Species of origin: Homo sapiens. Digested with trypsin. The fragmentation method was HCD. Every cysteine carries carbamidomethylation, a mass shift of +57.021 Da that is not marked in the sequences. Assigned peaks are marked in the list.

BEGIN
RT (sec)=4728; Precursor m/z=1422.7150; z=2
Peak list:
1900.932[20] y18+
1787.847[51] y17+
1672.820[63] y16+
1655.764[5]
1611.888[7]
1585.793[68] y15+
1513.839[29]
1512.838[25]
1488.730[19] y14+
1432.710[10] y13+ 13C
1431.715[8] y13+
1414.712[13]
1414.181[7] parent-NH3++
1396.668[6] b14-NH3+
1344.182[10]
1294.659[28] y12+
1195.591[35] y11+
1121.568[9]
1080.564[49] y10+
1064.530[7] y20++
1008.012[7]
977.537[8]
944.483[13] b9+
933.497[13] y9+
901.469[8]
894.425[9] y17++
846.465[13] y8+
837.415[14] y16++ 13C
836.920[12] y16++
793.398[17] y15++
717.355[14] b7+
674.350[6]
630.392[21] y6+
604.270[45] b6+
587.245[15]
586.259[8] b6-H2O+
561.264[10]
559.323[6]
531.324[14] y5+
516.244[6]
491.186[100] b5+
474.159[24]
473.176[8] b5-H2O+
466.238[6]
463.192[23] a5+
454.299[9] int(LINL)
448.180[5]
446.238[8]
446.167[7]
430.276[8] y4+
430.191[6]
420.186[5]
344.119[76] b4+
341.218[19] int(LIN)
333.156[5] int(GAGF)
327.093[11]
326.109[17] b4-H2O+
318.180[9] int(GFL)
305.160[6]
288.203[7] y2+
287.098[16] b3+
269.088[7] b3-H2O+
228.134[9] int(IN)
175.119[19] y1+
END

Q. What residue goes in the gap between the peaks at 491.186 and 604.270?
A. The gap equals 113.084 and corresponds to leucine or isoleucine (L/I), which has a residue mass of 113.084.

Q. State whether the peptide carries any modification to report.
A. Yes, it is modified: carbamylation on the N-terminus.

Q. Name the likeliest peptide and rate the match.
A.
#1 [Carbamyl]-DGAGFLINLIDSPGHVDFSSEVTAALR [0.99]

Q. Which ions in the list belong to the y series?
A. y1, y2, y4, y5, y6, y8, y9, y10, y11, y12, y13, y14, y15, y16, y17, y18 and y20.

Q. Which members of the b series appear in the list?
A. b3, b4, b5, b6, b7 and b9.

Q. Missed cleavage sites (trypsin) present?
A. The peptide contains none.

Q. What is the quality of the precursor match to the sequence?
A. Theoretical m/z = 1422.7118, thus error = +2.3 ppm.